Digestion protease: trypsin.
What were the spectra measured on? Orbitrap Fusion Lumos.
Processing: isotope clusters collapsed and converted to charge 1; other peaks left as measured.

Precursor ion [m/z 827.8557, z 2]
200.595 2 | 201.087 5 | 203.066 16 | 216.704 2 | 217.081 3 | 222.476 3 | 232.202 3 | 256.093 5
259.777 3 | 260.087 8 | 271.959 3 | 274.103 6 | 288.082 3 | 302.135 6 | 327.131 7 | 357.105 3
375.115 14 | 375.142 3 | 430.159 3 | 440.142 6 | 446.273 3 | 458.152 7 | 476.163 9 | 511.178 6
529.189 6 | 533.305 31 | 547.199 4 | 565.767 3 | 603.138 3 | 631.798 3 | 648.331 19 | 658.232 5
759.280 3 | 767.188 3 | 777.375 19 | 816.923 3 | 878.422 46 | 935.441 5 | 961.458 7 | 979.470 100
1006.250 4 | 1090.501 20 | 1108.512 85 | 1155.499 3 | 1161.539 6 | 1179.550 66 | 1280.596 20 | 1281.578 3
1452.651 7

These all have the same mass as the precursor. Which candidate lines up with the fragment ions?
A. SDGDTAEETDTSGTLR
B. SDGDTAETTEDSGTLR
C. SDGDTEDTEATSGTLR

The answer is B, SDGDTAETTEDSGTLR.

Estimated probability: 0.99
Peak identities:
m/z 201.087: int. AE
m/z 203.066: b2
m/z 217.081: int. DT
m/z 256.093: int. GDT-H2O
m/z 260.087: b3
m/z 274.103: int. GDT
m/z 288.082: int. DGD
m/z 302.135: int. TAE
m/z 357.105: b4-H2O
m/z 375.115: b4
m/z 446.273: y4
m/z 458.152: b5-H2O
m/z 476.163: b5
m/z 529.189: b6-H2O
m/z 533.305: y5
m/z 547.199: b6
m/z 631.798: y12-H2O^2
m/z 648.331: y6
m/z 658.232: b7-H2O
m/z 759.280: b8-H2O
m/z 777.375: y7
m/z 878.422: y8
m/z 961.458: y9-H2O
m/z 979.470: y9
m/z 1090.501: y10-H2O
m/z 1108.512: y10
m/z 1161.539: y11-H2O
m/z 1179.550: y11
m/z 1280.596: y12
m/z 1452.651: y14